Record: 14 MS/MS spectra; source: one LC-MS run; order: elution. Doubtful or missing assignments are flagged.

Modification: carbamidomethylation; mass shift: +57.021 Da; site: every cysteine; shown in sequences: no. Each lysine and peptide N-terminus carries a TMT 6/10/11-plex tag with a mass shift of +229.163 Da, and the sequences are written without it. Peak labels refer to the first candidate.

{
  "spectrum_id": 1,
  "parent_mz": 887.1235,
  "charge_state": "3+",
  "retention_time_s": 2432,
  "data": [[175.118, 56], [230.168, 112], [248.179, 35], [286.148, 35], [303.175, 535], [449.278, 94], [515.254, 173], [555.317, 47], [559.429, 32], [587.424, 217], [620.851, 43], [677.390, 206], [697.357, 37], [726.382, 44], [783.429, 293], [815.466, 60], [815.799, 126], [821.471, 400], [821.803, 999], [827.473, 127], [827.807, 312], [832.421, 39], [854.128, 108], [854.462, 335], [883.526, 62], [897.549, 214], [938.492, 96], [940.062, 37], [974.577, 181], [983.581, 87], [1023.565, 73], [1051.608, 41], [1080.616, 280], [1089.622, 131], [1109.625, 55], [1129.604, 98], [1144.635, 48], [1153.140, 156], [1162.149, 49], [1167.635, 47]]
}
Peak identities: 175.118: y1; 230.168: whole tag; 286.148: y2-NH3; 303.175: y2; 449.278: b5-H3PO4^2+; 515.254: y4; 555.317: b7-H3PO4^2+; 559.429: a1; 587.424: b1; 620.851: y8-H3PO4^2+; 677.390: y9-H3PO4^2+; 697.357: y6-H3PO4; 726.382: y9^2+; 783.429: y11-H3PO4^2+; 832.421: y11^2+; 854.128: parent-H3PO4^3+; 854.462: parent-H3PO4^3+ isotope; 883.526: b10-H3PO4^2+; 897.549: b5-H3PO4; 940.062: b11-H3PO4^2+; 1023.565: b12-H3PO4^2+; 1109.625: b7-H3PO4; 1129.604: b14-H3PO4^2+
Likeliest peptide: KPSGS[Phospho]PDLWKLS[Phospho]PDQR selected as M+1 (very likely, 90%); alternatively KPS[Phospho]GSPDLWKLS[Phospho]PDQR selected as M+1 (long shot, 10%)

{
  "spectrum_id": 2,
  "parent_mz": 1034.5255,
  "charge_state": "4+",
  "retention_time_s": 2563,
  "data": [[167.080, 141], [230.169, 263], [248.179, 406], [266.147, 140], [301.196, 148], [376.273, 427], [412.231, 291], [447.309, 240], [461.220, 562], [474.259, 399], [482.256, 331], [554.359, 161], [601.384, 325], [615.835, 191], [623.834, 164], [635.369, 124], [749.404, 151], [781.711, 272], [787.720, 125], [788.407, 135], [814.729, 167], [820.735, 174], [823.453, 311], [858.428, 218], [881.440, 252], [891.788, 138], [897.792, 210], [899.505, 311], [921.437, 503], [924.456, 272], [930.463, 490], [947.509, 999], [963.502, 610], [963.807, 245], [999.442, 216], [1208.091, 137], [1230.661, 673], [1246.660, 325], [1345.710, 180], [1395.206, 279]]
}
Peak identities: 230.169: whole tag; 376.273: y1; 412.231: b6-H3PO4^2+; 447.309: y2; 461.220: b6^2+; 474.259: y7^2+; 482.256: internal-PSVPT; 554.359: b3-H3PO4; 615.835: y10^2+; 635.369: y4; 823.453: b6-H3PO4; 921.437: b6; 947.509: y7; 1230.661: y10
Likeliest peptide: RVS[Phospho]GPDPKP[Oxidation]GSNCSPAQSVLSEVPSVPTNGMAK selected as M+1 (likely, 70%); alternatively anything else (long shot, 30%)

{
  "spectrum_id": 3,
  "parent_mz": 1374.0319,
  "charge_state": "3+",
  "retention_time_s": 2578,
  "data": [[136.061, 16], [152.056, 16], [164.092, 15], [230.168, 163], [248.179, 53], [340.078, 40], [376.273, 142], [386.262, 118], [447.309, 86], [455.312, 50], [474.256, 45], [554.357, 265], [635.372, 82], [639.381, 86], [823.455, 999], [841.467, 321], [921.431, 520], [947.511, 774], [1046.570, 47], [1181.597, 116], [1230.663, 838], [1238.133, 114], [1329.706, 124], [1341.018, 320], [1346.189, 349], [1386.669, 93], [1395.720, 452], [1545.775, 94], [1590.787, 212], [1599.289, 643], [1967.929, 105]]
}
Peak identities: 230.168: whole tag; 376.273: y1; 447.309: y2; 455.312: internal-PK; 474.256: y7^2+; 554.357: b3-H3PO4; 635.372: y4; 639.381: b8-H3PO4^2+; 823.455: b6-H3PO4; 921.431: b6; 947.511: y7; 1046.570: y8; 1230.663: y10; 1346.189: b22-H3PO4^2+; 1386.669: b22-NH3^2+; 1395.720: b23-H3PO4^2+
Likeliest peptide: RVS[Phospho]GPDPKPGSNCSPAQSVLSEVPSVPTNGMAK selected as M+2 (likely, 80%); alternatively RVSGPDPKPGSNCS[Phospho]PAQSVLSEVPSVPTNGMAK selected as M+2 (long shot, 5%); alternatively anything else (long shot, 15%)

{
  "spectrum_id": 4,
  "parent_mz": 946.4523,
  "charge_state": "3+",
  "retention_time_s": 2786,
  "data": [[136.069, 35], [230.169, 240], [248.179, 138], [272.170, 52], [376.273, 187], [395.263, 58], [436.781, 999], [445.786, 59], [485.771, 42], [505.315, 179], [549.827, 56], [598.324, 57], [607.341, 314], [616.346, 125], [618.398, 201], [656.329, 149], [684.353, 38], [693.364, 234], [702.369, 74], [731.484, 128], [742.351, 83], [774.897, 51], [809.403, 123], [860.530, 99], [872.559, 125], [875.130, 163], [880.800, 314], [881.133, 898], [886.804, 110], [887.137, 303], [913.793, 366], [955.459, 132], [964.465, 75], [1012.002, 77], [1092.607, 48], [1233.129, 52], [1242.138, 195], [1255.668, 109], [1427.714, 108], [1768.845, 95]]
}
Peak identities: 230.169: whole tag; 376.273: y1; 395.263: b3^2+; 436.781: b4-H3PO4^2+; 485.771: b4^2+; 505.315: y2; 549.827: b6-H3PO4^2+; 607.341: b7-H3PO4^2+; 618.398: y3; 656.329: b7^2+; 693.364: b9-H3PO4^2+; 731.484: y4; 742.351: b9^2+; 774.897: b10-H3PO4^2+; 860.530: y5; 872.559: b4-H3PO4; 1092.607: y7-H3PO4; 1255.668: y8-H3PO4; 1427.714: y10-H3PO4; 1768.845: y13-H3PO4
Likeliest peptide: TTKT[Phospho]PEDGDYS[Phospho]YEIIEK selected as M+1 (very likely, 95%)

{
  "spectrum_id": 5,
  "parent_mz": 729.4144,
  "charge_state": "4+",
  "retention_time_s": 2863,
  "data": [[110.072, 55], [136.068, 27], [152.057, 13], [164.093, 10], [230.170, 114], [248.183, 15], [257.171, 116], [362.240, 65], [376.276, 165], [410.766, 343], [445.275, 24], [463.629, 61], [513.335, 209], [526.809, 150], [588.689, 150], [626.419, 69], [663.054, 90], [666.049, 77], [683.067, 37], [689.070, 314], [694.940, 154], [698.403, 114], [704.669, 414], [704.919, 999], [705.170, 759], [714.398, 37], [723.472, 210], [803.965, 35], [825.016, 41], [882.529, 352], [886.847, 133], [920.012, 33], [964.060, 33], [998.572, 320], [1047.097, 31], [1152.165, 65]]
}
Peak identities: 110.072: imm H; 230.170: whole tag; 257.171: y2^2+; 362.240: y4^2+; 376.276: y1; 410.766: y5^2+; 445.275: y6-H3PO4^2+; 463.629: b6^3+; 513.335: y2; 526.809: y7-H3PO4^2+; 588.689: b9^3+; 626.419: y3; 694.940: b6^2+; 704.669: parent-H3PO4^4+; 704.919: parent-H3PO4^4+ isotope; 705.170: parent-H3PO4^4+ 2nd isotope; 714.398: y10-H3PO4^2+; 723.472: y4; 825.016: b8^2+; 882.529: b9^2+; 964.060: b10^2+; 998.572: b11-H3PO4^2+; 1047.097: b12-H3PO4^2+; 1152.165: b14-H3PO4^2+
Likeliest peptide: SEKLKDLFDYS[Phospho]PPLHK selected as M+1 (near certain, 99%)

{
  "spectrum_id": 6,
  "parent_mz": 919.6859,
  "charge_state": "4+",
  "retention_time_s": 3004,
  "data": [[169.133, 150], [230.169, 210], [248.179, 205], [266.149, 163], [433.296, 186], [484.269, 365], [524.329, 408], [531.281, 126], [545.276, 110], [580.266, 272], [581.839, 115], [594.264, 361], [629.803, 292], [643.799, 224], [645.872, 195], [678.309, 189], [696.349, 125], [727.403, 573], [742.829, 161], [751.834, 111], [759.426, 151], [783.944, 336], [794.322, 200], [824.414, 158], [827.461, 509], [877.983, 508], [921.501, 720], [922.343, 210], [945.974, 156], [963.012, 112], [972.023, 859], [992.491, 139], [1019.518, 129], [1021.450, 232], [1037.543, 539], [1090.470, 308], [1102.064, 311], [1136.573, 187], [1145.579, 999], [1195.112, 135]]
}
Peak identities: 230.169: whole tag; 433.296: y2; 484.269: b3-H3PO4; 524.329: y5^2+; 581.839: y6^2+; 645.872: y7^2+; 696.349: b5-H3PO4; 727.403: y8^2+; 783.944: y9^2+; 794.322: b5; 824.414: b6-H3PO4; 827.461: y10^2+; 877.983: y11^2+; 921.501: y12^2+; 963.012: y13-H2O^2+; 972.023: y13^2+; 1021.450: b7; 1037.543: y14^2+; 1090.470: b8-H3PO4; 1102.064: y15^2+; 1136.573: y16-H2O^2+; 1145.579: y16^2+; 1195.112: y17^2+
Likeliest peptide: QGS[Phospho]PDQVS[Phospho]PVSEMTSTSLYQDKQEGK selected as M+2 (near certain, 99%)

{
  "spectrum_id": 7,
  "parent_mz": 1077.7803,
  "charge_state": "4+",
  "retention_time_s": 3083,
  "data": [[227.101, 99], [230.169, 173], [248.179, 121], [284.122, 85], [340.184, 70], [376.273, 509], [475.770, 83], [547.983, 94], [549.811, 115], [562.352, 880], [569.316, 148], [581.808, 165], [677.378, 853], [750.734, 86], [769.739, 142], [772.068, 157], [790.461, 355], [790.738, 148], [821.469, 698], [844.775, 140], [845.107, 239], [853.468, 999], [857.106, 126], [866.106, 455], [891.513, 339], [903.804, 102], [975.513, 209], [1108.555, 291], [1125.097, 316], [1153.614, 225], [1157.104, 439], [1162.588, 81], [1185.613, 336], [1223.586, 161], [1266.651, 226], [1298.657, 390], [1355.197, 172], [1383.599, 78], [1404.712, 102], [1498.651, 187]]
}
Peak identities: 227.101: internal-EP; 230.169: whole tag; 284.122: internal-ADP; 340.184: internal-PEI; 376.273: y1; 475.770: b4^2+; 562.352: y2; 569.316: b9^3+; 581.808: b6^2+; 677.378: y3; 790.461: y4; 790.738: b15^3+; 853.468: b9^2+; 866.106: b17^3+; 891.513: y5; 903.804: b18^3+; 1108.555: y7; 1157.104: b14^2+; 1185.613: b15^2+; 1223.586: y8; 1298.657: b17^2+; 1355.197: b18^2+; 1383.599: y9; 1498.651: y10
Likeliest peptide: M[Oxidation]KSEPDKADPFSFEGPEIVDCDGCTIDWK selected as M+2 (near certain, 99%)

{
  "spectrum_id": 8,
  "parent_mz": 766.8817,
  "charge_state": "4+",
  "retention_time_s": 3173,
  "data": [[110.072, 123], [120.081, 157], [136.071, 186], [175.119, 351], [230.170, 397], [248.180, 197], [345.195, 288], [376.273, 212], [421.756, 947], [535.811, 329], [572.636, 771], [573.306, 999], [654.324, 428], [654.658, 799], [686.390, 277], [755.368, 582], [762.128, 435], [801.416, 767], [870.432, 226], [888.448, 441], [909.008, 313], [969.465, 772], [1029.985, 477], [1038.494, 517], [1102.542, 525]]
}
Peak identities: 120.081: imm F; 175.119: y1; 230.170: whole tag; 345.195: b1; 421.756: y4^2+; 535.811: y6^2+; 573.306: b3; 654.324: y13^3+; 654.658: y13^3+ isotope; 686.390: b4; 762.128: parent-NH3^4+; 801.416: b5; 870.432: b6-H2O; 888.448: b6; 1029.985: y14-NH3^2+; 1038.494: y14^2+; 1102.542: b8
Likeliest peptide: DIDLDSVDMDETEREVEYFKR selected as M+2 (near certain, 99%)

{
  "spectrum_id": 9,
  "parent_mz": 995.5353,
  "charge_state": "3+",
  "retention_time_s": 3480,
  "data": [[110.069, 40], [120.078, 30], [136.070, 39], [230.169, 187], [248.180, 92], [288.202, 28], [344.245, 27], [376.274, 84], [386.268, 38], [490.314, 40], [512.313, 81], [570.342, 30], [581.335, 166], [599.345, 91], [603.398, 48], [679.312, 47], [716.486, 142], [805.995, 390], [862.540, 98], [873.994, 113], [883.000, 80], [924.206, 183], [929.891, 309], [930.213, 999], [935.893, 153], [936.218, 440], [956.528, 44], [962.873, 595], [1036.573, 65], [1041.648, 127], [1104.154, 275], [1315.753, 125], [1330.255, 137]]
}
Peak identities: 230.169: whole tag; 376.274: y1; 386.268: b1; 490.314: y2; 512.313: b3-H3PO4; 570.342: internal-PKD; 603.398: y3; 679.312: b4-H3PO4; 716.486: y4; 805.995: y10^2+; 862.540: y11^2+; 1041.648: y7; 1104.154: y16^2+
Likeliest peptide: RGS[Phospho]S[Phospho]PGSLEIPKDLPDILNK selected as M+1 (toss-up, 50%); alternatively RGSS[Phospho]PGS[Phospho]LEIPKDLPDILNK selected as M+1 (long shot, 35%); alternatively RGS[Phospho]SPGS[Phospho]LEIPKDLPDILNK selected as M+1 (long shot, 15%)

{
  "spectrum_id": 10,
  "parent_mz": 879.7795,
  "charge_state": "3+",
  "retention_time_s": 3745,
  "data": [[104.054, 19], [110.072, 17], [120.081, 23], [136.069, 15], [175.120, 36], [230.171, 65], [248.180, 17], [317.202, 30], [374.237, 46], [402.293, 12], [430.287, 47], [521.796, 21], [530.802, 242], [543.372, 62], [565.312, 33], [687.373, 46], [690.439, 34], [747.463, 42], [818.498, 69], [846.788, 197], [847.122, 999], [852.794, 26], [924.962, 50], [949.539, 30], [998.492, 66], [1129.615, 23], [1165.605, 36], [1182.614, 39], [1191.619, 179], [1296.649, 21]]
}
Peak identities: 104.054: imm M; 120.081: imm F; 175.120: y1; 230.171: whole tag; 317.202: b1; 374.237: y5^2+; 402.293: a2; 430.287: b2; 521.796: y8-H2O^2+; 530.802: y8^2+; 543.372: b3; 565.312: y9-H3PO4^2+; 687.373: y11-H3PO4^2+; 690.439: b4; 747.463: b5; 818.498: b6; 846.788: parent-H3PO4^3+; 847.122: parent-H3PO4^3+ isotope; 924.962: y16-H3PO4^2+; 949.539: b7; 998.492: y17-H3PO4^2+; 1129.615: y9-H3PO4; 1165.605: b9; 1182.614: b19-H3PO4^2+; 1296.649: b10
Likeliest peptide: SLLFGAMSEMIS[Phospho]PSEKGSAR selected as M+1 (likely, 65%); alternatively SLLFGAMSEMISPSEKGS[Phospho]AR selected as M+1 (long shot, 25%); alternatively SLLFGAMSEMISPS[Phospho]EKGSAR selected as M+1 (long shot, 10%)

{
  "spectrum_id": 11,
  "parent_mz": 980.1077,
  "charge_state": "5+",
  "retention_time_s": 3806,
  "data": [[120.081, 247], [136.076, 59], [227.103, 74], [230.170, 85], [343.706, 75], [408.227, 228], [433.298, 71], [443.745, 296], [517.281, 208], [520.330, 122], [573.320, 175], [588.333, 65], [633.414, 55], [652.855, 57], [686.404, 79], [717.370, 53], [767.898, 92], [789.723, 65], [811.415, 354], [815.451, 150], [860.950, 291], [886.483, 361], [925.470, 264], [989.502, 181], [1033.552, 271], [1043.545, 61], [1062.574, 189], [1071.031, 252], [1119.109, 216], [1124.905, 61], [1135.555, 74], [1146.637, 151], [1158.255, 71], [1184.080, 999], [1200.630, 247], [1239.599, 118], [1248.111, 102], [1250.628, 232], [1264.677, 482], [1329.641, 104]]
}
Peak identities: 120.081: imm F; 136.076: imm Y; 227.103: internal-PE; 230.170: whole tag; 408.227: internal-FIF; 433.298: y2; 520.330: y3; 573.320: b4; 588.333: y8^2+; 633.414: y4; 652.855: y9^2+; 686.404: b5; 717.370: y10^2+; 767.898: y11^2+; 789.723: y18^3+; 811.415: y12^2+; 815.451: b6; 860.950: y13^2+; 886.483: b7; 925.470: y14^2+; 989.502: y15^2+; 1033.552: b8; 1043.545: y22^3+; 1062.574: b15^2+; 1071.031: y16^2+; 1119.109: b16^2+; 1135.555: y17^2+; 1146.637: b9; 1158.255: y25^3+; 1184.080: y18^2+; 1239.599: y19-NH3^2+; 1248.111: y19^2+; 1264.677: b18^2+; 1329.641: y20^2+
Likeliest peptide: AANSLEAFIFETQDKLYQPEYQEVSTEEQREEISGK selected as M+2 (near certain, 99%)

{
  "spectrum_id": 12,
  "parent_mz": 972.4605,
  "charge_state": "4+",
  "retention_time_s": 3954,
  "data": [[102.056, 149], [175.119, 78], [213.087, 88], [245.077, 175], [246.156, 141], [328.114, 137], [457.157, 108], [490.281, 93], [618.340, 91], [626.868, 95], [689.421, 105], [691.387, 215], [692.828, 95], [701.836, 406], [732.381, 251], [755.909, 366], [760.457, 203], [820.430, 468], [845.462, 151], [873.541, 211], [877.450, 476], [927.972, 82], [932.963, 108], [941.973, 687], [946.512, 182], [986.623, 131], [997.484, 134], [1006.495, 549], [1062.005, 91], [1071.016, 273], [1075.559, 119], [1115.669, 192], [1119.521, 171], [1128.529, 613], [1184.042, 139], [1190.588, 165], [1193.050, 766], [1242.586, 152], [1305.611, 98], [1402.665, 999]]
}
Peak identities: 102.056: imm E; 175.119: y1; 213.087: internal-PD; 245.077: internal-ED; 246.156: y2; 328.114: internal-PDD; 457.157: internal-PDDE; 490.281: y4; 618.340: y5; 626.868: b9^2+; 689.421: b4; 691.387: b10^2+; 692.828: y12-H2O^2+; 701.836: y12^2+; 732.381: y6; 755.909: b11^2+; 760.457: b5; 820.430: b12^2+; 845.462: y7; 873.541: b6; 877.450: b13^2+; 932.963: b14-H2O^2+; 941.973: b14^2+; 946.512: y8; 986.623: b7; 997.484: b15-H2O^2+; 1006.495: b15^2+; 1062.005: b16-H2O^2+; 1071.016: b16^2+; 1075.559: y9; 1115.669: b8; 1119.521: b17-H2O^2+; 1128.529: b17^2+; 1184.042: b18-H2O^2+; 1190.588: y10; 1193.050: b18^2+; 1242.586: b19^2+; 1305.611: y11; 1402.665: y12
Likeliest peptide: AFLQAILEHEEENEEEDEVPDDETLNQMIAR selected as M+1 (near certain, 99%)

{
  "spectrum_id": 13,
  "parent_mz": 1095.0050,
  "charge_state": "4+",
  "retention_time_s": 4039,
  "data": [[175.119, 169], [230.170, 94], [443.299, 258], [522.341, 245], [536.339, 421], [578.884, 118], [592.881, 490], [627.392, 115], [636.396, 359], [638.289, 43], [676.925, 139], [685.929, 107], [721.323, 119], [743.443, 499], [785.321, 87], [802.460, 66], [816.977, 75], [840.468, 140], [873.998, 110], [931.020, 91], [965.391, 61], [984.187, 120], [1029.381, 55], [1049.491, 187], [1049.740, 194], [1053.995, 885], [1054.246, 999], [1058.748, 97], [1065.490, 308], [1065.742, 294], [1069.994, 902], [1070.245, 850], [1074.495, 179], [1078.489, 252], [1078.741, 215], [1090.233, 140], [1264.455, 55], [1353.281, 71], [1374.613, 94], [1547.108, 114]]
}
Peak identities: 175.119: y1; 230.170: whole tag; 443.299: b4^2+; 536.339: b5^2+; 592.881: b6^2+; 627.392: b7-H2O^2+; 636.396: b7^2+; 638.289: y5; 676.925: b8-H2O^2+; 685.929: b8^2+; 721.323: y6-CH4SO; 743.443: b9^2+; 785.321: y6; 816.977: b10^2+; 840.468: b15^3+; 873.998: b11^2+; 931.020: b12^2+; 965.391: y8-CH4SO
Likeliest peptide: AKLNWLSVDFNNWKDWEDDS[Phospho]DEDM[Oxidation]SNFDR selected as M+2 (very likely, 95%)

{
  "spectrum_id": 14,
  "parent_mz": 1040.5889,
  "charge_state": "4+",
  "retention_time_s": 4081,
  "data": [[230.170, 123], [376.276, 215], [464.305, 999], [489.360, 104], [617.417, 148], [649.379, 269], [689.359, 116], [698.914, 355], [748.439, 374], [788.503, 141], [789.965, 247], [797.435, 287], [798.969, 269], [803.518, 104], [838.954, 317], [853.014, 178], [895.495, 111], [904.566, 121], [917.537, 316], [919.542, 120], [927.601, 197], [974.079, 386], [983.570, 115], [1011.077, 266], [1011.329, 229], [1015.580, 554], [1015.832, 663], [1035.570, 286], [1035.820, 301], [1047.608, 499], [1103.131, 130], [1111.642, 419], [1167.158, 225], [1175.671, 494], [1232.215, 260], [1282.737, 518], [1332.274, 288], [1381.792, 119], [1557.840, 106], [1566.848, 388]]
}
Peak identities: 230.170: whole tag; 376.276: y1; 464.305: b5-H3PO4^2+; 489.360: y2; 617.417: y3; 649.379: b9-H3PO4^2+; 689.359: b9-H2O^2+; 698.914: b10-H3PO4^2+; 797.435: b11^2+; 798.969: b12-H3PO4^2+; 803.518: y5; 838.954: b12-H2O^2+; 853.014: y11^2+; 895.495: b13-H2O^2+; 904.566: y6; 917.537: y12^2+; 919.542: b14-H3PO4^2+; 927.601: b5-H3PO4; 974.079: y13^2+; 983.570: b15-H3PO4^2+; 1035.820: parent-NH3^4+; 1047.608: y14^2+; 1103.131: y15-NH3^2+; 1111.642: y15^2+; 1167.158: y16-NH3^2+; 1175.671: y16^2+; 1232.215: y17^2+; 1282.737: y18^2+; 1332.274: y19^2+
Likeliest peptide: IKTGS[Phospho]PGSEVVTLQQFLEESNKLTSVQIK selected as M+2 (very likely, 90%); alternatively IKT[Phospho]GSPGSEVVTLQQFLEESNKLTSVQIK selected as M+2 (long shot, 5%)

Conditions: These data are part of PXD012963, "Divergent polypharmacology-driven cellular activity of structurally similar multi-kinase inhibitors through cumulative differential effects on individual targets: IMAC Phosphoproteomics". Organism: Homo sapiens. Recorded for this sample: strain: NCI-H1155; material: cells; health: lung cancer cell line; dose: 1 µM; time: 3 h; extract: IMAC phosphopeptide enrichment; tmt channels: DMSO vehicle, foretinib, cabozantinib (duplicates each). Cleaved with trypsin. Data acquired on Q Exactive.